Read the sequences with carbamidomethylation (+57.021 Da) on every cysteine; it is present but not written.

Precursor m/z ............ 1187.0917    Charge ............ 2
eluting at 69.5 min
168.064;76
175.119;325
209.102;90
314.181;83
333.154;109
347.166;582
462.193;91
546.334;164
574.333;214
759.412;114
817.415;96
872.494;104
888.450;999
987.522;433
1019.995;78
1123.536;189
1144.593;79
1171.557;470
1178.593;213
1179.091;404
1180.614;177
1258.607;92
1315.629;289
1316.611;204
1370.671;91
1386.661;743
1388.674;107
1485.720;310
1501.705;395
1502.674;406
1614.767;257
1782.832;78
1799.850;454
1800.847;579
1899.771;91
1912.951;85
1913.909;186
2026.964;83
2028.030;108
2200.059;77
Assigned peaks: 175.119 y1+, 347.166 y3+, 462.193 y4+, 817.415 y8+, 888.450 y9+, 1171.557 y12+, 1258.607 y13+, 1315.629 y14+, 1386.661 y15+, 1614.767 y17+, 1799.850 y19+, 1912.951 y20+, 314.181 b3+, 574.333 b5+, 759.412 b7+, 872.494 b8+, 987.522 b9+, 1485.720 b15+, 1782.832 y19-NH3+, 546.334 a5+, 1178.593 p-NH3++, 333.154 GQF internal, 1179.091 p-NH3++ isotope, 1800.847 y19+ isotope
Peptide matches:
#1 KGQFIGQIDAGSPADAGGLKDGDR 99%
PTMs: none; Formula: C100H161N31O36; Monoisotopic mass: 2372.1721 Da; Precursor mass error: -1.3 ppm; Intensity explained: 75%; Backbone bonds with an ion: 14 of 23; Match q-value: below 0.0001; Source protein: SLC9A3R1 (MEDL_3036, A0A8S3PUB7); Protein positions: 359-382; Order not fixed by the main ion series: K1-Q3, G6-Q7, P13-D15, G17-K20, G22-D23

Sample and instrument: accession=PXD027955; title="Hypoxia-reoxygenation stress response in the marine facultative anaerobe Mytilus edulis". The origin of the sample is Mytilus edulis. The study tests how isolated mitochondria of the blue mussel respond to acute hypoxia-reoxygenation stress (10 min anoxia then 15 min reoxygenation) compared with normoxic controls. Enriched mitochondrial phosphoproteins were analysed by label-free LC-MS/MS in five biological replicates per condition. Sample details: material: digestive gland mitochondria; extract: phosphoprotein enrichment; treatment: hypoxia-reoxygenation (10 min anoxia, 15 min reoxygenation). Proteins were subjected to digestion with trypsin. Acquisition was done on Q Exactive.